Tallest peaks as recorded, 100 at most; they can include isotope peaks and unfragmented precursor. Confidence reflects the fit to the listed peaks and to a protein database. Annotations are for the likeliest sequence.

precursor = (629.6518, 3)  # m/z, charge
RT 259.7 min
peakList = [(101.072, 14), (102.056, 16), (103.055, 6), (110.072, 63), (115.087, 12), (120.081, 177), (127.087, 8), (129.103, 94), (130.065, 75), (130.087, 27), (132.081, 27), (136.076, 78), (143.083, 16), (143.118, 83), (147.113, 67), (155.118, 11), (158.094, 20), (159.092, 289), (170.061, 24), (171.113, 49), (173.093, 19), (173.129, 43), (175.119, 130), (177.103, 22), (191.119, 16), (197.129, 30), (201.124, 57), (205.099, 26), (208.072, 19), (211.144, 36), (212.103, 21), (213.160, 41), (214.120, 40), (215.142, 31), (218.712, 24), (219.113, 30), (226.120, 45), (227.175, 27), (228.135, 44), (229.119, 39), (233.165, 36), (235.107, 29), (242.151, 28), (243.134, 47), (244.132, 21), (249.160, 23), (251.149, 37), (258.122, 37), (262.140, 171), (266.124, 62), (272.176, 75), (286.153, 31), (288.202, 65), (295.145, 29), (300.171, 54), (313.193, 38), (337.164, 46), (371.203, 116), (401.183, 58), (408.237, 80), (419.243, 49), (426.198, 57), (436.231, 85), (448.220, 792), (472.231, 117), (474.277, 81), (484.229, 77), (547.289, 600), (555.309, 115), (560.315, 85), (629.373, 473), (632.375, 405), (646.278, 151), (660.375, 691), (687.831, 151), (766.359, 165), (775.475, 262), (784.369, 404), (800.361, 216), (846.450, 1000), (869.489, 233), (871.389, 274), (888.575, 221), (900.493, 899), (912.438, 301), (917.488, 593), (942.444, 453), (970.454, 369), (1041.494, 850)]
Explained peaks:
- 147.113: y1
- 262.140: y2
- 448.220: y3
- 547.289: y4
- 660.375: y5
- 846.450: y6
- 917.488: y7
- 171.113: b2
- 242.151: b3
- 436.231: b5
- 784.369: b9
- 970.454: b10
- 1041.494: b11
- 129.103: y1-H2O
- 130.087: y1-NH3
- 244.132: y2-H2O
- 766.359: b9-H2O
- 143.118: a2
- 408.237: a5
- 115.087: internal-AA-CO
- 143.083: internal-AA
- 177.103: internal-FG-CO
- 205.099: internal-FG
- 213.160: internal-LV
- 258.122: internal-WA
- 266.124: internal-AGH
- 272.176: internal-WL-CO
- 286.153: internal-VW
- 300.171: internal-WL
- 337.164: internal-AAGH
- 401.183: internal-VWD
- 110.072: imm(H)
- 120.081: imm(F)
- 159.092: imm(W)
Possible identities:
#1 VAAGHFGSGWAWLVWDK (confident)
Modifications: none | Elemental formula: C92H123N23O21 | Mass error: +3.8 ppm | Intensity explained: 55% | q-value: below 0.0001 | Protein: Superoxide dismutase (BN1205_101410, A0A0F7V5R2) | Location: 117-133 | Measured neutral mass: 1885.934 Da | Residues the ladder does not order: V1-A2, G4-H5, F6-G9

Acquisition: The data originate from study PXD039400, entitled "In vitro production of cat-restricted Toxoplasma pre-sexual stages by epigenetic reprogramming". Species in the dataset: Homo sapiens and Toxoplasma gondii RH. The study tests whether the transcription factors AP2XII-1 and AP2XI-2 repress merozoite genes in Toxoplasma tachyzoites. Human fibroblasts were infected with an RH strain in which both factors carry auxin-inducible degrons. The cells were treated with indole-3-acetic acid for 24, 32 or 48 h or mock-treated, and whole-proteome changes were measured in three biological replicates per condition. The sample: strain: RH AP2XII-1 mAID / AP2XI-2 mAID; material: infected human foreskin fibroblast cells; genotype: AP2XII-1 and AP2XI-2 conditional double knockdown (auxin-inducible degron); treatment: indole-3-acetic acid (AP2 depletion); time: 48 h; medium: DMEM with 10% fetal bovine serum. Digestion of the proteins employed trypsin. Mass spectrometer used: Q Exactive HF.